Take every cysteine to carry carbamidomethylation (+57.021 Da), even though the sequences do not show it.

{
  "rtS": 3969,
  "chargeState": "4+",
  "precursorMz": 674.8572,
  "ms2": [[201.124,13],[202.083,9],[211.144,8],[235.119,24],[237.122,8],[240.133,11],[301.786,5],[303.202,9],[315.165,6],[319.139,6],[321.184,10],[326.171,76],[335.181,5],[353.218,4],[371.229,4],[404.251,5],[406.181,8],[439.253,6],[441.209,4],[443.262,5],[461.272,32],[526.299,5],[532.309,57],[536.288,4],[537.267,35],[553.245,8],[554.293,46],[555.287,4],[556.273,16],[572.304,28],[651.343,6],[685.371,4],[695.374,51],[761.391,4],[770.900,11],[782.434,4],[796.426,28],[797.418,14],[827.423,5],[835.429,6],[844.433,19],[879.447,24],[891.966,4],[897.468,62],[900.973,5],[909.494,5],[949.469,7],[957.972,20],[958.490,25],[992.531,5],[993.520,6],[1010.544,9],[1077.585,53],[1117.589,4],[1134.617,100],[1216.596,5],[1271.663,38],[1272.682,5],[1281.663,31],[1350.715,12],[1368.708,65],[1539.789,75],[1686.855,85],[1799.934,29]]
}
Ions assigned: [(202.08, "int. SN"), (211.14, "int. LP"), (235.12, "int. PH"), (240.13, "b(2)-H2O"), (303.20, "y(3)"), (315.17, "int. SNL"), (319.14, "int. FGN"), (326.17, "b(6)-H2O^2+"), (335.18, "b(6)^2+"), (404.25, "y(4)"), (406.18, "int. GNPH"), (439.25, "int. LPLD"), (441.21, "b(4)-H2O"), (443.26, "y(5)-H2O"), (461.27, "y(5)"), (532.31, "y(6)"), (554.29, "b(5)-H2O"), (555.29, "b(5)-NH3"), (572.30, "b(5)"), (651.34, "b(6)-H2O"), (695.37, "y(7)"), (761.39, "y(16)-H2O^2+"), (782.43, "b(7)"), (796.43, "y(8)"), (835.43, "y(17)-NH3^2+"), (879.45, "b(8)-H2O"), (891.97, "y(18)-NH3^2+"), (897.47, "b(8)"), (909.49, "y(9)"), (949.47, "y(19)-NH3^2+"), (957.97, "y(19)^2+"), (992.53, "b(9)-H2O"), (993.52, "b(9)-NH3"), (1010.54, "b(9)"), (1077.59, "y(11)"), (1117.59, "y(12)-NH3"), (1134.62, "y(12)"), (1271.66, "y(13)"), (1350.72, "y(14)-H2O"), (1368.71, "y(14)"), (1539.79, "y(16)"), (1686.86, "y(17)"), (1799.93, "y(18)")]
ID: EKSNLPLDLFGNPHGPALTYAGTGVK (near certain, 99%)
Modifications: none
Monoisotopic mass: 2695.3970 Da
Precursor error: +1.0 ppm
Backbone bonds with an ion: 17 of 25
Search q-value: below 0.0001
Precursor neutral mass: 2695.400 Da
Stretches of unproven order: E1-L5, G11-N12, P16-A17, G24-K26

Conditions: Source species: Sordaria macrospora. The sample: strain: R19027 (wild type); genotype: wild type; genome: PRJNA391581; material: mycelium; time: 7 days; medium: BMM liquid medium; method: trypsin digestion, pH 8. Protein digestion was performed with trypsin.